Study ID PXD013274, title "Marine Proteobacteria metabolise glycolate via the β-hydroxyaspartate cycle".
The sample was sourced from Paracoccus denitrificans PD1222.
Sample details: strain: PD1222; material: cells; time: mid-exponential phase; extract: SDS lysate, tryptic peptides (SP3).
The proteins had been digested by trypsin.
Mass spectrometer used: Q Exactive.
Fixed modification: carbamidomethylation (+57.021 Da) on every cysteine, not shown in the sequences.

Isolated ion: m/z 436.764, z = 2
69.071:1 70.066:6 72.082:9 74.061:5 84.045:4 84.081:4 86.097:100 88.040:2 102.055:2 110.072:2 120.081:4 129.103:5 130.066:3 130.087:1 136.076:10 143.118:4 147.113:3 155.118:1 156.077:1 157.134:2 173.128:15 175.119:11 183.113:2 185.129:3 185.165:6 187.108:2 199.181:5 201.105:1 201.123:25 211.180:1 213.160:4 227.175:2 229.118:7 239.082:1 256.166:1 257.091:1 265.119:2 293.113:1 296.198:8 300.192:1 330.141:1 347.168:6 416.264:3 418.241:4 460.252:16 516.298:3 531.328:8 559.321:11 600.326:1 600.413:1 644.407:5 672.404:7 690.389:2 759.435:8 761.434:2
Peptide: LSLVLGDR
Confidence in the match: almost certain
Modified residues: none | Elemental formula: C38H69N11O12 | Monoisotopic mass: 871.5127 Da | Share of listed intensity explained: 67% | Protein: Uncharacterized protein (Pden_4762, A1BBC9) | Residues: 160-167 | Taxon: Paracoccus denitrificans | Precursor neutral mass: 871.513 Da
Assignments: [(72.082, "immonium V"), (86.097, "immonium L/I"), (88.040, "immonium D"), (173.128, "a(2)"), (175.119, "y(1)"), (183.113, "b(2)-H2O"), (185.165, "internal-LV-CO"), (201.123, "b(2)"), (213.160, "internal-LV"), (296.198, "b(3)-H2O"), (300.192, "internal-SLV"), (330.141, "y(3)-NH3"), (347.168, "y(3)"), (460.252, "y(4)"), (559.321, "y(5)"), (672.404, "y(6)"), (759.435, "y(7)")]